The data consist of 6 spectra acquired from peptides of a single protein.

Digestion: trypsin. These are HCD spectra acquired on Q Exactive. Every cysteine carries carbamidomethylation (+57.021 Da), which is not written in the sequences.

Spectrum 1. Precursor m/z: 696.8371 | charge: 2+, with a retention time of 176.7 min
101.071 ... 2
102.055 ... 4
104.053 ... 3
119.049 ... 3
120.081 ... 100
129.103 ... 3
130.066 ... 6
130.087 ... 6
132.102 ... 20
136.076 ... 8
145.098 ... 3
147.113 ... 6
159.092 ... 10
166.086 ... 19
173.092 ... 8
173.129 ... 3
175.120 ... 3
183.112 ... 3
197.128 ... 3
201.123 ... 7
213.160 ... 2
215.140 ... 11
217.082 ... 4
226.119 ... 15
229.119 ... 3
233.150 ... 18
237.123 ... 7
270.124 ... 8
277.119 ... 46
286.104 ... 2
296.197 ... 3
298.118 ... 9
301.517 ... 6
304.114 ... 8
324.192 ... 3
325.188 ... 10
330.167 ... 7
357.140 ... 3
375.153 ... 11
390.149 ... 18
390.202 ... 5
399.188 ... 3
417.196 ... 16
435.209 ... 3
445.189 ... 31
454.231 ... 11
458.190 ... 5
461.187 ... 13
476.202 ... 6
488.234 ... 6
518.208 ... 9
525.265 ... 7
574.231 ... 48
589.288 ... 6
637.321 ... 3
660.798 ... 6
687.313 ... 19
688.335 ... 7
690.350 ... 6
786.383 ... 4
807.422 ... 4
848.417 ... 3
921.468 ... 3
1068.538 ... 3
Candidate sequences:
  [-17.0265]-QWFELVTASDTL - 99%
Peak labels:
101.071 ... 2 "immonium Q"
102.055 ... 4 "immonium E"
104.053 ... 3 "none"
119.049 ... 3 "none"
120.081 ... 100 "immonium F"
129.103 ... 3 "none"
130.066 ... 6 "none"
130.087 ... 6 "none"
132.102 ... 20 "y(1)"
136.076 ... 8 "none"
145.098 ... 3 "internal TA-CO"
147.113 ... 6 "none"
159.092 ... 10 "immonium W"
166.086 ... 19 "none"
173.092 ... 8 "internal TA"
173.129 ... 3 "internal VT-CO"
175.120 ... 3 "none"
183.112 ... 3 "internal VT-H2O"
197.128 ... 3 "none"
201.123 ... 7 "internal VT"
213.160 ... 2 "internal LV"
215.140 ... 11 "y(2)-H2O"
217.082 ... 4 "internal DT"
226.119 ... 15 "none"
229.119 ... 3 "none"
233.150 ... 18 "y(2)"
237.123 ... 7 "none"
270.124 ... 8 "a(2)"
277.119 ... 46 "internal FE"
286.104 ... 2 "internal SDT-H2O"
296.197 ... 3 "none"
298.118 ... 9 "b(2)"
301.517 ... 6 "none"
304.114 ... 8 "internal SDT"
324.192 ... 3 "none"
325.188 ... 10 "none"
330.167 ... 7 "y(3)-H2O"
357.140 ... 3 "none"
375.153 ... 11 "internal TASD"
390.149 ... 18 "none"
390.202 ... 5 "internal FEL"
399.188 ... 3 "none"
417.196 ... 16 "a(3)"
435.209 ... 3 "y(4)"
445.189 ... 31 "b(3)"
454.231 ... 11 "none"
458.190 ... 5 "none"
461.187 ... 13 "none"
476.202 ... 6 "none"
488.234 ... 6 "y(5)-H2O"
518.208 ... 9 "none"
525.265 ... 7 "none"
574.231 ... 48 "b(4)"
589.288 ... 6 "y(6)-H2O"
637.321 ... 3 "none"
660.798 ... 6 "none"
687.313 ... 19 "b(5)"
688.335 ... 7 "none"
690.350 ... 6 "none"
786.383 ... 4 "b(6)"
807.422 ... 4 "none"
848.417 ... 3 "none"
921.468 ... 3 "none"
1068.538 ... 3 "none"

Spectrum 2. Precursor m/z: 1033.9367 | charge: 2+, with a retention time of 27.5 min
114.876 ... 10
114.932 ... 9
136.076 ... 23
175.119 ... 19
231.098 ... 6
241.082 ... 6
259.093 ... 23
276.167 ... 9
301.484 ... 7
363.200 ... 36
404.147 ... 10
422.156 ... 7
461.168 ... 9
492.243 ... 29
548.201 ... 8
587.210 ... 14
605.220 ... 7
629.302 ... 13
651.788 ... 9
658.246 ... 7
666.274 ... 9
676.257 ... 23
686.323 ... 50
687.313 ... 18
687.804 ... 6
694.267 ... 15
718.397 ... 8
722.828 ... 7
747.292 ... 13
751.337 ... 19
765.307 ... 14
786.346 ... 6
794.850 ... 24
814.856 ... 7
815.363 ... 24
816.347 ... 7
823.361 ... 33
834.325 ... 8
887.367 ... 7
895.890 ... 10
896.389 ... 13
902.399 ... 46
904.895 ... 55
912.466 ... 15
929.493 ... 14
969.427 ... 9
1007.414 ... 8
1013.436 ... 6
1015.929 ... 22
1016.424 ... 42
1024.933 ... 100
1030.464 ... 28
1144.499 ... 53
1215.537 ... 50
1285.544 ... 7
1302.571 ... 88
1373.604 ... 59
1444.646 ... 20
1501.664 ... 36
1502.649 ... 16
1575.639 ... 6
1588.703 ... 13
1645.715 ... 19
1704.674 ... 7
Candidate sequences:
  EEYGSGAASANQSEGHESTR - 99%
Peak labels:
114.876 ... 10 "none"
114.932 ... 9 "none"
136.076 ... 23 "immonium Y"
175.119 ... 19 "y(1)"
231.098 ... 6 "a(2)"
241.082 ... 6 "b(2)-H2O"
259.093 ... 23 "b(2)"
276.167 ... 9 "y(2)"
301.484 ... 7 "none"
363.200 ... 36 "y(3)"
404.147 ... 10 "b(3)-H2O"
422.156 ... 7 "b(3)"
461.168 ... 9 "b(4)-H2O"
492.243 ... 29 "y(4)"
548.201 ... 8 "b(5)-H2O"
587.210 ... 14 "none"
605.220 ... 7 "b(6)-H2O"
629.302 ... 13 "y(5)"
651.788 ... 9 "y(12)(2+)"
658.246 ... 7 "none"
666.274 ... 9 "a(7)"
676.257 ... 23 "b(7)-H2O"
686.323 ... 50 "y(6)"
687.313 ... 18 "y(13)(2+)"
687.804 ... 6 "none"
694.267 ... 15 "b(7)"
718.397 ... 8 "none"
722.828 ... 7 "y(14)(2+)"
747.292 ... 13 "b(8)-H2O"
751.337 ... 19 "y(15)(2+)"
765.307 ... 14 "b(8)"
786.346 ... 6 "y(16)-NH3(2+)"
794.850 ... 24 "y(16)(2+)"
814.856 ... 7 "y(17)-NH3(2+)"
815.363 ... 24 "y(7)"
816.347 ... 7 "none"
823.361 ... 33 "y(17)(2+)"
834.325 ... 8 "b(9)-H2O"
887.367 ... 7 "none"
895.890 ... 10 "y(18)-H2O(2+)"
896.389 ... 13 "y(18)-NH3(2+)"
902.399 ... 46 "y(8)"
904.895 ... 55 "y(18)(2+)"
912.466 ... 15 "none"
929.493 ... 14 "none"
969.427 ... 9 "none"
1007.414 ... 8 "none"
1013.436 ... 6 "y(9)-NH3"
1015.929 ... 22 "none"
1016.424 ... 42 "none"
1024.933 ... 100 "parent-H2O(2+)"
1030.464 ... 28 "y(9)"
1144.499 ... 53 "y(10)"
1215.537 ... 50 "y(11)"
1285.544 ... 7 "y(12)-NH3"
1302.571 ... 88 "y(12)"
1373.604 ... 59 "y(13)"
1444.646 ... 20 "y(14)"
1501.664 ... 36 "y(15)"
1502.649 ... 16 "none"
1575.639 ... 6 "b(16)"
1588.703 ... 13 "y(16)"
1645.715 ... 19 "y(17)"
1704.674 ... 7 "b(17)"

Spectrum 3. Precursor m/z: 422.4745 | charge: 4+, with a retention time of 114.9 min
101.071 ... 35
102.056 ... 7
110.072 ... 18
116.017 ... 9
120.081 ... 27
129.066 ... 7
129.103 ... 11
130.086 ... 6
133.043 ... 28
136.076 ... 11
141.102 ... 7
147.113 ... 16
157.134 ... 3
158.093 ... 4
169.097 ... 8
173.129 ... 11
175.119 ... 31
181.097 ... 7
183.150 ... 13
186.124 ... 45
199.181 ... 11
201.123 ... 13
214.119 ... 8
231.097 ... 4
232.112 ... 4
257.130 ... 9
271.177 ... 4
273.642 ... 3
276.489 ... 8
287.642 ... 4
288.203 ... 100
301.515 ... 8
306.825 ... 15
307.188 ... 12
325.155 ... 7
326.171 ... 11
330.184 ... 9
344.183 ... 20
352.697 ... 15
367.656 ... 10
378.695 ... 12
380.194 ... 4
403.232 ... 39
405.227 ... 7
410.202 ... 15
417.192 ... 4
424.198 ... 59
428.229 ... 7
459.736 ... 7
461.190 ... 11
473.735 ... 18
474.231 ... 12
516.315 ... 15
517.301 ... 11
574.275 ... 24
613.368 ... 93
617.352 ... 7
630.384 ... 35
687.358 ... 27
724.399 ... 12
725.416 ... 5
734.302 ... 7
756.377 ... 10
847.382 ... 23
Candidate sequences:
  GHHEILCVQPLDLR - 99%
Peak labels:
101.071 ... 35 "immonium Q"
102.056 ... 7 "immonium E"
110.072 ... 18 "immonium H"
116.017 ... 9 "none"
120.081 ... 27 "none"
129.066 ... 7 "none"
129.103 ... 11 "none"
130.086 ... 6 "none"
133.043 ... 28 "immonium C(cam)"
136.076 ... 11 "none"
141.102 ... 7 "none"
147.113 ... 16 "none"
157.134 ... 3 "none"
158.093 ... 4 "y(1)-NH3"
169.097 ... 8 "none"
173.129 ... 11 "none"
175.119 ... 31 "y(1)"
181.097 ... 7 "none"
183.150 ... 13 "none"
186.124 ... 45 "none"
199.181 ... 11 "none"
201.123 ... 13 "none"
214.119 ... 8 "none"
231.097 ... 4 "b(4)(2+)"
232.112 ... 4 "none"
257.130 ... 9 "none"
271.177 ... 4 "y(2)-NH3"
273.642 ... 3 "none"
276.489 ... 8 "none"
287.642 ... 4 "b(5)(2+)"
288.203 ... 100 "y(2)"
301.515 ... 8 "none"
306.825 ... 15 "none"
307.188 ... 12 "y(5)(2+)"
325.155 ... 7 "none"
326.171 ... 11 "internal PLD"
330.184 ... 9 "none"
344.183 ... 20 "b(6)(2+)"
352.697 ... 15 "none"
367.656 ... 10 "none"
378.695 ... 12 "none"
380.194 ... 4 "internal HEI"
403.232 ... 39 "y(3)"
405.227 ... 7 "none"
410.202 ... 15 "none"
417.192 ... 4 "none"
424.198 ... 59 "b(7)(2+)"
428.229 ... 7 "none"
459.736 ... 7 "none"
461.190 ... 11 "b(4)"
473.735 ... 18 "b(8)(2+)"
474.231 ... 12 "none"
516.315 ... 15 "y(4)"
517.301 ... 11 "none"
574.275 ... 24 "b(5)"
613.368 ... 93 "y(5)"
617.352 ... 7 "none"
630.384 ... 35 "none"
687.358 ... 27 "b(6)"
724.399 ... 12 "y(6)-NH3"
725.416 ... 5 "none"
734.302 ... 7 "none"
756.377 ... 10 "none"
847.382 ... 23 "b(7)"

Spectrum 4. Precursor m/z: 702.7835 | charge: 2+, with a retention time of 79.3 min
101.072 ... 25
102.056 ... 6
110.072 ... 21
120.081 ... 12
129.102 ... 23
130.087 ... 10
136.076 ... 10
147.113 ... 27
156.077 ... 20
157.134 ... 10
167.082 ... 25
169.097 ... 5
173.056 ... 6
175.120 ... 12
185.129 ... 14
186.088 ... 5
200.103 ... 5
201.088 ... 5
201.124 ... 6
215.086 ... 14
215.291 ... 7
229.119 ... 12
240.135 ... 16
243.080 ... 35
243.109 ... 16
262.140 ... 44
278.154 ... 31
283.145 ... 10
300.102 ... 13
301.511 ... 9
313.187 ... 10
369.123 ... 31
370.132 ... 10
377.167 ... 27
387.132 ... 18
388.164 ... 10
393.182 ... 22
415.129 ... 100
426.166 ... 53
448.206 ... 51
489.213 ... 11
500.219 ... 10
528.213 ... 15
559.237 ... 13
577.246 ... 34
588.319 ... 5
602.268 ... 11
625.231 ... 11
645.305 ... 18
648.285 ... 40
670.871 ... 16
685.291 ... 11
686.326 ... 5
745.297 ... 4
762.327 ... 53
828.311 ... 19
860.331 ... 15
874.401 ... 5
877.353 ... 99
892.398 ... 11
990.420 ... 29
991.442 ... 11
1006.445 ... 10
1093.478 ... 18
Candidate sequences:
  [-17.0265]-QMGDLDNAEADDK - 99%
Peak labels:
101.072 ... 25 "immonium Q"
102.056 ... 6 "immonium E"
110.072 ... 21 "none"
120.081 ... 12 "none"
129.102 ... 23 "y(1)-H2O"
130.087 ... 10 "y(1)-NH3"
136.076 ... 10 "none"
147.113 ... 27 "y(1)"
156.077 ... 20 "none"
157.134 ... 10 "none"
167.082 ... 25 "none"
169.097 ... 5 "none"
173.056 ... 6 "internal GD"
175.120 ... 12 "none"
185.129 ... 14 "none"
186.088 ... 5 "internal NA"
200.103 ... 5 "none"
201.088 ... 5 "internal AE"
201.124 ... 6 "internal DL-CO"
215.086 ... 14 "a(2)"
215.291 ... 7 "none"
229.119 ... 12 "internal DL"
240.135 ... 16 "none"
243.080 ... 35 "b(2)"
243.109 ... 16 "none"
262.140 ... 44 "y(2)"
278.154 ... 31 "none"
283.145 ... 10 "none"
300.102 ... 13 "b(3)"
301.511 ... 9 "none"
313.187 ... 10 "none"
369.123 ... 31 "none"
370.132 ... 10 "none"
377.167 ... 27 "y(3)"
387.132 ... 18 "a(4)"
388.164 ... 10 "none"
393.182 ... 22 "none"
415.129 ... 100 "b(4)"
426.166 ... 53 "none"
448.206 ... 51 "y(4)"
489.213 ... 11 "none"
500.219 ... 10 "a(5)"
528.213 ... 15 "b(5)"
559.237 ... 13 "y(5)-H2O"
577.246 ... 34 "y(5)"
588.319 ... 5 "none"
602.268 ... 11 "none"
625.231 ... 11 "b(6)-H2O"
645.305 ... 18 "none"
648.285 ... 40 "y(6)"
670.871 ... 16 "none"
685.291 ... 11 "none"
686.326 ... 5 "none"
745.297 ... 4 "y(7)-NH3"
762.327 ... 53 "y(7)"
828.311 ... 19 "none"
860.331 ... 15 "y(8)-NH3"
874.401 ... 5 "none"
877.353 ... 99 "y(8)"
892.398 ... 11 "none"
990.420 ... 29 "none"
991.442 ... 11 "none"
1006.445 ... 10 "none"
1093.478 ... 18 "none"

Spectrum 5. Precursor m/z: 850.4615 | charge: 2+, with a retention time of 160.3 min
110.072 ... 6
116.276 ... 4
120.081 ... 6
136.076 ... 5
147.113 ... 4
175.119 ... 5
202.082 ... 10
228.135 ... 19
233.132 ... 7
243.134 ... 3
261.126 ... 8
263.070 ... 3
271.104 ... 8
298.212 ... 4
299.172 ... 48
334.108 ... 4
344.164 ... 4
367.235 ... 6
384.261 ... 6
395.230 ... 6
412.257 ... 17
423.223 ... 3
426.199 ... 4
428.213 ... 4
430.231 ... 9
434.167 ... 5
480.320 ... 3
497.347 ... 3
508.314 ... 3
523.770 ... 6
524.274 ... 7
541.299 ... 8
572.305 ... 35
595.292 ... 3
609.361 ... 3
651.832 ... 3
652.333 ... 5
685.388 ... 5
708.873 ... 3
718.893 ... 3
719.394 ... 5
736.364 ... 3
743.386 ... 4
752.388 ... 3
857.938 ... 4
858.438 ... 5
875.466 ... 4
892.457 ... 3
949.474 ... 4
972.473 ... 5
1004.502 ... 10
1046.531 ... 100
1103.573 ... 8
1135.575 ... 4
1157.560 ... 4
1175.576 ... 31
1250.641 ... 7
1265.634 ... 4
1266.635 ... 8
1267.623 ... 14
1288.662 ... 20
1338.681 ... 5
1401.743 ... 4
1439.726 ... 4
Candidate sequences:
  LNALLEPGGVLTMSER - 90%
Peak labels:
110.072 ... 6 "none"
116.276 ... 4 "none"
120.081 ... 6 "none"
136.076 ... 5 "none"
147.113 ... 4 "none"
175.119 ... 5 "y(1)"
202.082 ... 10 "none"
228.135 ... 19 "b(2)"
233.132 ... 7 "none"
243.134 ... 3 "internal LE"
261.126 ... 8 "none"
263.070 ... 3 "none"
271.104 ... 8 "none"
298.212 ... 4 "internal ALL"
299.172 ... 48 "b(3)"
334.108 ... 4 "none"
344.164 ... 4 "none"
367.235 ... 6 "none"
384.261 ... 6 "a(4)"
395.230 ... 6 "b(4)-NH3"
412.257 ... 17 "b(4)"
423.223 ... 3 "none"
426.199 ... 4 "none"
428.213 ... 4 "none"
430.231 ... 9 "none"
434.167 ... 5 "none"
480.320 ... 3 "none"
497.347 ... 3 "none"
508.314 ... 3 "b(5)-NH3"
523.770 ... 6 "y(10)(2+)"
524.274 ... 7 "y(10)(2+) 13C"
541.299 ... 8 "none"
572.305 ... 35 "none"
595.292 ... 3 "none"
609.361 ... 3 "none"
651.832 ... 3 "none"
652.333 ... 5 "none"
685.388 ... 5 "none"
708.873 ... 3 "none"
718.893 ... 3 "none"
719.394 ... 5 "none"
736.364 ... 3 "y(6)"
743.386 ... 4 "none"
752.388 ... 3 "none"
857.938 ... 4 "none"
858.438 ... 5 "none"
875.466 ... 4 "none"
892.457 ... 3 "y(8)"
949.474 ... 4 "y(9)"
972.473 ... 5 "none"
1004.502 ... 10 "none"
1046.531 ... 100 "y(10)"
1103.573 ... 8 "none"
1135.575 ... 4 "none"
1157.560 ... 4 "y(11)-H2O"
1175.576 ... 31 "y(11)"
1250.641 ... 7 "none"
1265.634 ... 4 "none"
1266.635 ... 8 "none"
1267.623 ... 14 "none"
1288.662 ... 20 "y(12)"
1338.681 ... 5 "none"
1401.743 ... 4 "y(13)"
1439.726 ... 4 "none"

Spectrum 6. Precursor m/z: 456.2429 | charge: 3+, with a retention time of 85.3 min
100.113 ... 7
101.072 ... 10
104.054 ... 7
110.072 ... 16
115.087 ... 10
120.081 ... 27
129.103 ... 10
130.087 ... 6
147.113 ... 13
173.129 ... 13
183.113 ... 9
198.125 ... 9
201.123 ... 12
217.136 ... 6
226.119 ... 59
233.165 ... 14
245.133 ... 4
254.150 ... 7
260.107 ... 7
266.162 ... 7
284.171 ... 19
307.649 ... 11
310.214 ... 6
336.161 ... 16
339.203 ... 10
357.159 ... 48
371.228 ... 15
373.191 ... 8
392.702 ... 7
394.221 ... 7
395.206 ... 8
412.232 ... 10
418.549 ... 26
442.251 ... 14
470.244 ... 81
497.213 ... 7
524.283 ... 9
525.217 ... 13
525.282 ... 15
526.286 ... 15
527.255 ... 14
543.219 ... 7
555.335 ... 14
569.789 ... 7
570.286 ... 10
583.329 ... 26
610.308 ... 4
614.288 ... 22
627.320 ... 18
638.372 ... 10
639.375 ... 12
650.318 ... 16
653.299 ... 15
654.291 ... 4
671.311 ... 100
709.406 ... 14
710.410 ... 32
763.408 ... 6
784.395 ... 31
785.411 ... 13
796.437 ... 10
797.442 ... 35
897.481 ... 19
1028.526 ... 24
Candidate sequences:
  IPQMLIGSDQHK - 99%
Peak labels:
100.113 ... 7 "none"
101.072 ... 10 "immonium Q"
104.054 ... 7 "immonium M"
110.072 ... 16 "immonium H"
115.087 ... 10 "none"
120.081 ... 27 "none"
129.103 ... 10 "y(1)-H2O"
130.087 ... 6 "y(1)-NH3"
147.113 ... 13 "y(1)"
173.129 ... 13 "none"
183.113 ... 9 "none"
198.125 ... 9 "internal PQ-CO"
201.123 ... 12 "none"
217.136 ... 6 "internal ML-CO"
226.119 ... 59 "internal PQ"
233.165 ... 14 "none"
245.133 ... 4 "internal ML"
254.150 ... 7 "none"
260.107 ... 7 "internal QM"
266.162 ... 7 "y(2)-H2O"
284.171 ... 19 "y(2)"
307.649 ... 11 "y(5)(2+)"
310.214 ... 6 "none"
336.161 ... 16 "y(6)(2+)"
339.203 ... 10 "b(3)"
357.159 ... 48 "internal PQM"
371.228 ... 15 "internal LIGS"
373.191 ... 8 "internal QML"
392.702 ... 7 "y(7)(2+)"
394.221 ... 7 "y(3)-H2O"
395.206 ... 8 "y(3)-NH3"
412.232 ... 10 "y(3)"
418.549 ... 26 "y(11)(3+)"
442.251 ... 14 "a(4)"
470.244 ... 81 "b(4)"
497.213 ... 7 "none"
524.283 ... 9 "none"
525.217 ... 13 "none"
525.282 ... 15 "none"
526.286 ... 15 "none"
527.255 ... 14 "y(4)"
543.219 ... 7 "none"
555.335 ... 14 "a(5)"
569.789 ... 7 "y(10)-H2O(2+)"
570.286 ... 10 "y(10)-NH3(2+)"
583.329 ... 26 "b(5)"
610.308 ... 4 "none"
614.288 ... 22 "y(5)"
627.320 ... 18 "y(11)(2+)"
638.372 ... 10 "none"
639.375 ... 12 "none"
650.318 ... 16 "none"
653.299 ... 15 "y(6)-H2O"
654.291 ... 4 "y(6)-NH3"
671.311 ... 100 "y(6)"
709.406 ... 14 "none"
710.410 ... 32 "none"
763.408 ... 6 "none"
784.395 ... 31 "y(7)"
785.411 ... 13 "none"
796.437 ... 10 "none"
797.442 ... 35 "none"
897.481 ... 19 "y(8)"
1028.526 ... 24 "y(9)"

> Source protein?
Midasin (MDN1, A0A8V0XG49, Gallus gallus).